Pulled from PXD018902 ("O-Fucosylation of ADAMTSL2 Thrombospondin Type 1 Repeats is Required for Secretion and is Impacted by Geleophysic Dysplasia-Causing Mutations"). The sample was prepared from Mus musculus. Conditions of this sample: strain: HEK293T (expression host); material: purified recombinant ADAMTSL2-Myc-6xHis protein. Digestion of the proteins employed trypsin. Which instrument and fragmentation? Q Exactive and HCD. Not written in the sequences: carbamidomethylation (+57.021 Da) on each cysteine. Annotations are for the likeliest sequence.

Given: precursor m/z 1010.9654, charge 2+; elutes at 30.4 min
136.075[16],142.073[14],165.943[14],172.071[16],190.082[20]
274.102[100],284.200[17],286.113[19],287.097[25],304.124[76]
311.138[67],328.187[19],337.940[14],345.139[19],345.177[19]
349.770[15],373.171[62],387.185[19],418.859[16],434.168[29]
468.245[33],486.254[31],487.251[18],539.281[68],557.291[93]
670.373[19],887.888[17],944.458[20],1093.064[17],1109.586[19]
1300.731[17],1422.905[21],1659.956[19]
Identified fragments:
y2+ +GN	190.08
y3+ +N	304.12
b3+ +SAD	274.10
b4+ +V	373.17
b5+ +L	486.25
b6+ +A	557.29
b7+ +L	670.37
y2-H2O+	172.07
y3-H2O+	286.11
y3-NH3+	287.10
y4-NH3+	434.17
b5-H2O+	468.25
b6-H2O+	539.28
a4+	345.18
int FY	311.14
int DVL	328.19
immonium Y	136.08
Candidates, best first:
  SADVLALADEAGFYFFNGN | 90%
Formula: C93H129N21O30
Precursor error: -2.6 ppm
Share of listed intensity explained: 72%
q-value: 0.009
Protein's organism: Mus musculus
Measured neutral mass: 2019.916 Da
Termini: one end was not made by the enzyme
Order not fixed by the main ion series: S1-D3, A8-F16, G18-N19